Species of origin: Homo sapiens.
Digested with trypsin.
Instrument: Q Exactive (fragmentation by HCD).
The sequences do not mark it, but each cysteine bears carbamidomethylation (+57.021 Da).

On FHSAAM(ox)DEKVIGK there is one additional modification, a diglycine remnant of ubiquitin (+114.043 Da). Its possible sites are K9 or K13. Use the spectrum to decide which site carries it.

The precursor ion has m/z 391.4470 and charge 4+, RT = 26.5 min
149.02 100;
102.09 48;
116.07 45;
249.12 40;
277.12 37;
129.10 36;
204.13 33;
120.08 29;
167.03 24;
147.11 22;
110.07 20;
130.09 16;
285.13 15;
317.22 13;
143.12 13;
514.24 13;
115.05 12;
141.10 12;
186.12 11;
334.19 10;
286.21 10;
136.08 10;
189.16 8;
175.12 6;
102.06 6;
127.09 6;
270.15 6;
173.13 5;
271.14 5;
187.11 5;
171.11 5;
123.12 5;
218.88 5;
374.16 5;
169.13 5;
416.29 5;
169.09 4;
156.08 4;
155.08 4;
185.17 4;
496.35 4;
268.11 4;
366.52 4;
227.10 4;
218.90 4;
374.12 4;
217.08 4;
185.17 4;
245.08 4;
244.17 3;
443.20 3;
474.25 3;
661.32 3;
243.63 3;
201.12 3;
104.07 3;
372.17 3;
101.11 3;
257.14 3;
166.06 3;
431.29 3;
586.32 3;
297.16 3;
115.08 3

The modification must be on K9, not on K13, to fit y_1 at 147.11, y_2 at 204.13 and y_3 at 317.22. With the modification at K9, the peptide reads FHSAAM(ox)DEK(gg)VIGK.

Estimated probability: 99%
Peak assignments: 101.11: imm K, 102.06: imm E, 110.07: imm H, 120.08: imm F, 129.10: y_1-18, 130.09: y_1-17, 147.11: y_1, 186.12: y_2-18, 187.11: y_2-17, 204.13: y_2, 257.14: a_2, 285.13: b_2, 317.22: y_3, 372.17: b_3, 416.29: y_4, 443.20: b_4, 514.24: b_5